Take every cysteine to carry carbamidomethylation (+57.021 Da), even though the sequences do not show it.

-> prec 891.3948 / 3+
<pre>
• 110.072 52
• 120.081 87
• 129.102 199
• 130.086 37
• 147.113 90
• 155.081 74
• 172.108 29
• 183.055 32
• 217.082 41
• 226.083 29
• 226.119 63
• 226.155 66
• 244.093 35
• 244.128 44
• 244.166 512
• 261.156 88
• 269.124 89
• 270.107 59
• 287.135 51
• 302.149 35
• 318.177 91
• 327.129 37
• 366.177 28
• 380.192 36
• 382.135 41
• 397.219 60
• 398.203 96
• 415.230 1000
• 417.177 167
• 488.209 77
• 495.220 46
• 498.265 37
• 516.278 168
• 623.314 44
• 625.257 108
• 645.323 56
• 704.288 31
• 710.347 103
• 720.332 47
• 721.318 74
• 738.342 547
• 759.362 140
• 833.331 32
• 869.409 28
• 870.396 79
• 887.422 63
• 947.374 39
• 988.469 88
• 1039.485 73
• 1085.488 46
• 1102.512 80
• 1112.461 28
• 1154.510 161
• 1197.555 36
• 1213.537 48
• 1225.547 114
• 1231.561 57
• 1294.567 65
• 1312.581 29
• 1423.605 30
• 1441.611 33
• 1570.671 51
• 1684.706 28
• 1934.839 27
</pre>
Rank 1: DKEDHLPGFDASEENTQNETPGNK
Estimated probability: 99%
Lower-ranked matches: -
Modifications: none | Elemental formula: C110H166N32O46 | Precursor mass error: -0.3 ppm | Share of listed intensity explained: 82% | Bonds covered: 18 of 23 | From protein: RNA helicase (SFRICE_012587, A0A2H1VTB7) | Residues: 5-28 | Stretches of unproven order: D1-K2, E3-H5, P7-F9
Assigned peaks: immonium H (110.072); immonium F (120.081); y1-H2O (129.102); y1-NH3 (130.086); y1 (147.113); int PG (155.081); int SE (217.082); int EN-H2O (226.083); b2-H2O (226.119); int EN (244.093); b2 (244.128); y2 (261.156); int PGN (269.124); int PGF (302.149); y3 (318.177); int DHL (366.177); int EDH (382.135); y4-H2O (397.219); y4-NH3 (398.203); y4 (415.230); int PGFD (417.177); int EDHL (495.220); y5-H2O (498.265); y5 (516.278); b5 (625.257); y6 (645.323); a6 (710.347); b6-H2O (720.332); b13(2+) (721.318); b6 (738.342); y7 (759.362); y8-H2O (869.409); y8-NH3 (870.396); y8 (887.422); y9 (988.469); b9 (1039.485); y10-NH3 (1085.488); y10 (1102.512); b10 (1154.510); a11 (1197.555); y11-H2O (1213.537); b11 (1225.547); y11 (1231.561); b12-H2O (1294.567); b12 (1312.581); b13-H2O (1423.605); b13 (1441.611); b14 (1570.671); b15 (1684.706); y18 (1934.839)

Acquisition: Species listed for the study: Spodoptera frugiperda and Trichoplusia ni. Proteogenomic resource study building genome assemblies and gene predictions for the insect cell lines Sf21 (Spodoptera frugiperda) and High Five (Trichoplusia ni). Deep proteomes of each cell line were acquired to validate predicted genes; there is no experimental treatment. Enzyme used for proteolysis: trypsin. These are deconvoluted peaks, so an ion of higher charge, the precursor included, can appear at its 1+ m/z.